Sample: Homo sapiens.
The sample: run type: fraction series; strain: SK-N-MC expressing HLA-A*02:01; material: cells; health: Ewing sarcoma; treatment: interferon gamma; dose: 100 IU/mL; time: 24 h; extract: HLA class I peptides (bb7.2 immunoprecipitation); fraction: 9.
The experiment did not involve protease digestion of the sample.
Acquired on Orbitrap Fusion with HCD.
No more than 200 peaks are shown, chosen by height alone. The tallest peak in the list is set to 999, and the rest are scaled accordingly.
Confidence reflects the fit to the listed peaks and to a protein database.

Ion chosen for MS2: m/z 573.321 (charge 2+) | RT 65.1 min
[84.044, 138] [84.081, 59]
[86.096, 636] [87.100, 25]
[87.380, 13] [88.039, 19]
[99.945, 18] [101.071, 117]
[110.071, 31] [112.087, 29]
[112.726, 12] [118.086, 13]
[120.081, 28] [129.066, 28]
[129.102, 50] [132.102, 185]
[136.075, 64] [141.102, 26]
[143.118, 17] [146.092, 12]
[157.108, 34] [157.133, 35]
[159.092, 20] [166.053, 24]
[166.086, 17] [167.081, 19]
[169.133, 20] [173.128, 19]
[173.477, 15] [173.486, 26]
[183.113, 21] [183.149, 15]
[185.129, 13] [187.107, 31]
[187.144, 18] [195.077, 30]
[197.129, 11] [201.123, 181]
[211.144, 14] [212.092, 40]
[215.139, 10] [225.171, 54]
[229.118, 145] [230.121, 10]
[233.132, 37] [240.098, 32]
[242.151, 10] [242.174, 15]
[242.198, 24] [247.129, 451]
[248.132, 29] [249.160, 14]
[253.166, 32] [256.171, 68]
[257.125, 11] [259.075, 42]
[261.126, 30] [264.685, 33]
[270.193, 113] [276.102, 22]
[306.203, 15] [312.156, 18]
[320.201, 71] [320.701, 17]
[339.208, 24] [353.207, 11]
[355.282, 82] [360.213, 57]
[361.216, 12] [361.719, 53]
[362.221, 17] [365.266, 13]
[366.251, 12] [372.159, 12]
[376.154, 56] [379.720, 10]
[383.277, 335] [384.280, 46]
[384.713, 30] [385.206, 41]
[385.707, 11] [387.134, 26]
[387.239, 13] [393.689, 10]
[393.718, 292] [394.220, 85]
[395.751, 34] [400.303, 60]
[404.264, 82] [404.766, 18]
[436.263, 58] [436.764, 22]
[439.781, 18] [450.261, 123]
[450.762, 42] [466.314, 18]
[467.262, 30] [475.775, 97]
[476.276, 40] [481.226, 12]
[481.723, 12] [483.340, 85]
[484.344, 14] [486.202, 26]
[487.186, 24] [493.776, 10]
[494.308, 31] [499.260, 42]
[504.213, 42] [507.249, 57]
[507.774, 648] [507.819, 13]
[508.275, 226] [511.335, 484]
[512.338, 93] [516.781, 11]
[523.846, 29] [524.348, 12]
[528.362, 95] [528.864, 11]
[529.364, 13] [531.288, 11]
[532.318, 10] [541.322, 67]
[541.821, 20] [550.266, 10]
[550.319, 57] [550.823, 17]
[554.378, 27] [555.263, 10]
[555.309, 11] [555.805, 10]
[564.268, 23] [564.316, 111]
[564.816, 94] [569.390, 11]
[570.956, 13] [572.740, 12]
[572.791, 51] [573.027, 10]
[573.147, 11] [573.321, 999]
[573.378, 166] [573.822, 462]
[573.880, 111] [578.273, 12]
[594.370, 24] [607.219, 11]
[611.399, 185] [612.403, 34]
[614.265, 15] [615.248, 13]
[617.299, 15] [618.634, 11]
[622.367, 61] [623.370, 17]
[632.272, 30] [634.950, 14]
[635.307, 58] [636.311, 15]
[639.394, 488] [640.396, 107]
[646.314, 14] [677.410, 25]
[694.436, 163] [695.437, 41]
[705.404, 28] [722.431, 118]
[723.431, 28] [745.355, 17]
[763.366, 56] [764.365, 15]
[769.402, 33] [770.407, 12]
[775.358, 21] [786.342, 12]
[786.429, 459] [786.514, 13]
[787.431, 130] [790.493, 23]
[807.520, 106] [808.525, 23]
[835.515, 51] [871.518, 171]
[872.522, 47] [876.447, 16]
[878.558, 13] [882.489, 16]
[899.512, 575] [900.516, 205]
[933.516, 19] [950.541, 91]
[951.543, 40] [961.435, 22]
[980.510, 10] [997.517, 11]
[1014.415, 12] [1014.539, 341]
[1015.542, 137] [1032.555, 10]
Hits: {"RLLQQM(+15.99)IDI": 0.99}
Formula: C49H88N14O15S | Cleavages seen: 7 of 8 | Neutral mass: 1144.627 Da
Matched peaks:
84.044	Imm-Q-NH3
86.096	Imm-L/I
87.100	Imm-L/I iso1
88.039	Imm-D
101.071	Imm-Q
112.087	Imm-R-NH3
132.102	y(1)
229.118	y(2)-H2O
230.121	y(2)-H2O iso1
233.132	int. M(+15.99)I-CO
242.151	int. LQ
242.198	a(2)
247.129	y(2)
248.132	y(2) iso1
253.166	b(2)-NH3
256.171	b(4)^2
257.125	int. QQ
261.126	int. M(+15.99)I
270.193	b(2)
276.102	int. QM(+15.99)
320.201	b(5)^2
320.701	b(5)^2 iso1
355.282	a(3)
360.213	y(3)
361.216	y(3) iso1
365.266	b(3)-H2O
366.251	b(3)-NH3
376.154	int. M(+15.99)ID
383.277	b(3)
384.280	b(3) iso1
384.713	b(6)-H2O^2
385.206	b(6)-NH3^2
385.707	b(6)-NH3^2 iso1
393.718	b(6)^2
394.220	b(6)^2 iso1
450.261	b(7)^2
450.762	b(7)^2 iso1
483.340	a(4)
484.344	a(4) iso1
494.308	b(4)-NH3
499.260	b(8)-NH3^2
504.213	int. QM(+15.99)ID
507.249	y(4)
507.774	b(8)^2
508.275	b(8)^2 iso1
511.335	b(4)
512.338	b(4) iso1
541.322	p-CH4SO^2
541.821	p-CH4SO^2 iso1
564.316	p-H2O^2
564.816	p-H2O^2 iso1
573.321	p^2
573.822	p^2 iso1
611.399	a(5)
612.403	a(5) iso1
617.299	y(5)-H2O
622.367	b(5)-NH3
623.370	b(5)-NH3 iso1
635.307	y(5)
636.311	y(5) iso1
639.394	b(5)
640.396	b(5) iso1
722.431	b(6)-CH4SO
723.431	b(6)-CH4SO iso1
745.355	y(6)-H2O
763.366	y(6)
764.365	y(6) iso1
769.402	b(6)-NH3
770.407	b(6)-NH3 iso1
786.429	b(6)
787.431	b(6) iso1
835.515	b(7)-CH4SO
871.518	a(7)
872.522	a(7) iso1
876.447	y(7)
882.489	b(7)-NH3
899.512	b(7)
900.516	b(7) iso1
950.541	b(8)-CH4SO
951.543	b(8)-CH4SO iso1
997.517	b(8)-NH3
1014.539	b(8)
1015.542	b(8) iso1